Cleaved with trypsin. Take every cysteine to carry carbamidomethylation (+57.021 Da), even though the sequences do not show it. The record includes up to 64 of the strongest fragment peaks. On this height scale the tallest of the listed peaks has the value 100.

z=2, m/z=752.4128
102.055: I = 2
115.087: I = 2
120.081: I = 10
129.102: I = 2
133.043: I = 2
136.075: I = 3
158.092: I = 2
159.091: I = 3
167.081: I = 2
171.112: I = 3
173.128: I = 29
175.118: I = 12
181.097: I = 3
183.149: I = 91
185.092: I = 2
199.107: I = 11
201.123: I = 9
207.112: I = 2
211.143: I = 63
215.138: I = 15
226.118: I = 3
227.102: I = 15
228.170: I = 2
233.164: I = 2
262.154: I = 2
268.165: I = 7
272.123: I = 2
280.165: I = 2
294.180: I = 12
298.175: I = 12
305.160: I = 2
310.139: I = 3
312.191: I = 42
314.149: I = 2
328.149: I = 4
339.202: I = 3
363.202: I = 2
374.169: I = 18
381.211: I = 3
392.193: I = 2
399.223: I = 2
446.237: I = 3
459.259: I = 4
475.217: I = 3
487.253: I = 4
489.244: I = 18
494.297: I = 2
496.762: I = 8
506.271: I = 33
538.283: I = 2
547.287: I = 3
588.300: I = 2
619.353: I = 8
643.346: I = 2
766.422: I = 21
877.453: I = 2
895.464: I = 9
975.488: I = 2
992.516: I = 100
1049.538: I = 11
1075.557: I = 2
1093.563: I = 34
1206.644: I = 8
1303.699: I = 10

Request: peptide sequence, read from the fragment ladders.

Charge 2+ and m/z 752.4128 put the neutral mass of the precursor at 1502.811 Da.

Beginning at water plus a proton (19.018), read the y ions from the C-terminus:
y1 175.118: +156.100 = R
y 506.271: +331.153 = an unassigned stretch
y 619.353: +113.082 = L/I
y 766.422: +147.069 = F
y 895.464: +129.042 = E
y 992.516: +97.052 = P
y 1093.563: +101.047 = T
y 1206.644: +113.081 = L/I
y 1303.699: +97.055 = P
Step from the final y ion to the whole peptide (MH+): 200.12 = perhaps L/I + S, or T + V (order unknown)

Start at 1.007 (a proton) and follow the b series from the N-terminus:
b2 201.123: +200.116 = perhaps L/I + S, or T + V (order unknown)
b3 298.175: +97.052 = P

Combined: [200.116]PLTPEFL[331.153]R. These steps give only the mass of each gap. Leu and Ile weigh the same, so both are written L.

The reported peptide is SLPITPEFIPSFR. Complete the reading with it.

The gap of 200.116 is SL, calculated 200.116.
The gap of 331.153 is PSF, calculated 331.153.
Whole peptide: calculated 1502.813 Da, measured 1502.811.

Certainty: 99%
Matched peaks:
992.516  y8
183.149  int LP-CO
211.143  int LP
312.191  int PIT
1093.563  y9
506.271  y4
173.128  a2
766.422  y6
489.244  y4-NH3
374.169  int PEF
215.138  int IT
227.102  int PE
294.180  int PIT-H2O
298.175  b3
175.118  y1
199.107  int TP
120.081  imm. F
1303.699  y11
895.464  y7
201.123  b2
619.353  y5
1206.644  y10
496.762  y8²⁺
328.149  int TPE
487.253  int PEFI
547.287  y9²⁺
475.217  int TPEF
171.112  int TP-CO
181.097  int TP-H2O
310.139  int TPE-H2O
185.092  int PS
280.165  b3-H2O
538.283  y9-H2O²⁺
305.160  y2-NH3
158.092  y1-NH3
102.055  imm. E
877.453  y7-H2O
643.346  y11-H2O²⁺
392.193  y3-NH3
975.488  y8-NH3
167.081  int PS-H2O
1075.557  y9-H2O
494.297  b5-H2O